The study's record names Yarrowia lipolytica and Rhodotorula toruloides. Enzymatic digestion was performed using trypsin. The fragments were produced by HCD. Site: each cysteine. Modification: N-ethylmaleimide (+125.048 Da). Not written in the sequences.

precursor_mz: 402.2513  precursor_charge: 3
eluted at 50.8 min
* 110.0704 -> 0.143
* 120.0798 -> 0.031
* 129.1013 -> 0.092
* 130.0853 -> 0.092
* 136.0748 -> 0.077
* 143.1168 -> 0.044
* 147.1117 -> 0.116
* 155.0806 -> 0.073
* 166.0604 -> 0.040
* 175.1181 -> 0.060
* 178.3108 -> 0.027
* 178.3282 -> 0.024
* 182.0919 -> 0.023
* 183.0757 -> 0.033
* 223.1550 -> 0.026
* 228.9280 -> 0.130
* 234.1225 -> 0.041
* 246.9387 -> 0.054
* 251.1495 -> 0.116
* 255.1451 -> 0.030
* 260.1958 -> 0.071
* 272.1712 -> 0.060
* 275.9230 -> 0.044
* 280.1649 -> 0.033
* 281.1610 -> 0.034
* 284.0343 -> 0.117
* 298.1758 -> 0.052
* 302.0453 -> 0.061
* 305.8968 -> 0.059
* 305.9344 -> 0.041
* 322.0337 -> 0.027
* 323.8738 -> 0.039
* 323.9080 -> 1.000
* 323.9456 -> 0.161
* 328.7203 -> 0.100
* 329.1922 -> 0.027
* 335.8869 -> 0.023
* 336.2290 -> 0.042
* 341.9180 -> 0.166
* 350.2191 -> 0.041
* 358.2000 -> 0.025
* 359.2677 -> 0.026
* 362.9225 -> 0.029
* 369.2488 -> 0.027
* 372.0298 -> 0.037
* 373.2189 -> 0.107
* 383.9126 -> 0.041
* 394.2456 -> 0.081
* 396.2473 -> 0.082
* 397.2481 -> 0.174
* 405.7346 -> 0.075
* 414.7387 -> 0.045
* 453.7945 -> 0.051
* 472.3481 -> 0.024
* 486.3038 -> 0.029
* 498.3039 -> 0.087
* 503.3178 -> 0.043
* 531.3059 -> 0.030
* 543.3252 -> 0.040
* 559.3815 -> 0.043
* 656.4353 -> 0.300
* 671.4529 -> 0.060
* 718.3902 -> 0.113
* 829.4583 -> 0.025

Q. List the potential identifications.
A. QAVLHPSLVLK
Conf.: 99%

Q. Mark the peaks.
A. immonium H 110.07; y1-18 129.10; y1-17 130.09; y1 147.11; b2-18 182.09; b2-17 183.08; y2 260.20; PSL-18 internal 280.16; b3-18 281.16; PSL internal 298.18; y6^2 328.72; y9^3 335.89; VLH internal 350.22; b7-18^2 358.20; y3 359.27; b4-18 394.25; p-18^3 396.25; y7^2 397.25; b8-18^2 414.74; y8^2 453.79; y4 472.35; y9^2 503.32; b5-18 531.31; y5 559.38; y6 656.44; b8-17 829.46